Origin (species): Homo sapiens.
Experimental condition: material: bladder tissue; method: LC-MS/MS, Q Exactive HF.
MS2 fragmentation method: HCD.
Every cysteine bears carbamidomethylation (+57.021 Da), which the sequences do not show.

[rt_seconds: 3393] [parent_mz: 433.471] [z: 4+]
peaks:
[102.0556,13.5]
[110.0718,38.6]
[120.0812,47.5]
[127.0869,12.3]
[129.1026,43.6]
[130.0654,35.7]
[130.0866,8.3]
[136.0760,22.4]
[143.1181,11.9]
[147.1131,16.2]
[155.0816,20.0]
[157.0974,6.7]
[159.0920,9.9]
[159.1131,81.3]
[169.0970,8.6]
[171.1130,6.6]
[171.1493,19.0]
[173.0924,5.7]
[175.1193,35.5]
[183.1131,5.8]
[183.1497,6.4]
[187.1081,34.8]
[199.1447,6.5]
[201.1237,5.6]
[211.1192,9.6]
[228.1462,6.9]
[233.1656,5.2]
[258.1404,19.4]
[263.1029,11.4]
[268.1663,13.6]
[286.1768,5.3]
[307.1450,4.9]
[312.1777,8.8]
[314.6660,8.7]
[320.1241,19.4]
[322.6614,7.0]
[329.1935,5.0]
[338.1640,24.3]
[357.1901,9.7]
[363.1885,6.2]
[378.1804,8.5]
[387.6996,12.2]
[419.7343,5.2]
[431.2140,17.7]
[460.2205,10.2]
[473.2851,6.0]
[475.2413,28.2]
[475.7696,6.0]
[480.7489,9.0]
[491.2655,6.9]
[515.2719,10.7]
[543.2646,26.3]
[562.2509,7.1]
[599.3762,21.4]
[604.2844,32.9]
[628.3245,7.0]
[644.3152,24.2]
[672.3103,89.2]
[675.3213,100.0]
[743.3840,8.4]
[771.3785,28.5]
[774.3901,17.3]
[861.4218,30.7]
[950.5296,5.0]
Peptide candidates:
#1 AREWEVVSVAEYHR (prob. 0.99)
Calculated mass: 1729.8536 Da
Intensity explained: 68%
Backbone bonds with an ion: 12 of 13
Source protein: Oxidation resistance protein 1 (OXR1, Q8N573)
Species: Homo sapiens
Peak annotations:
ion	m/z
y5	675.32
b5	672.31
int(VS-CO)	159.11
imm H	110.07
y1	175.12
int(VS)	187.11
y4	604.28
y7	861.42
b6	771.38
y3	475.24
b4	543.26
y5 2+	338.16
a5	644.32
imm Y	136.08
int(VV-CO)	171.15
y7 2+	431.21
y6	774.39
int(VVS-H2O)	268.17
imm E	102.06
y6 2+	387.70
int(VA-CO)	143.12
a4	515.27
imm W	159.09
b3	357.19
b2-NH3	211.12
y8 2+	480.75
y2	312.18
int(VS-H2O)	169.10
a6	743.38
b2	228.15
int(VA)	171.11
int(VV)	199.14
int(VVS)	286.18
a3	329.19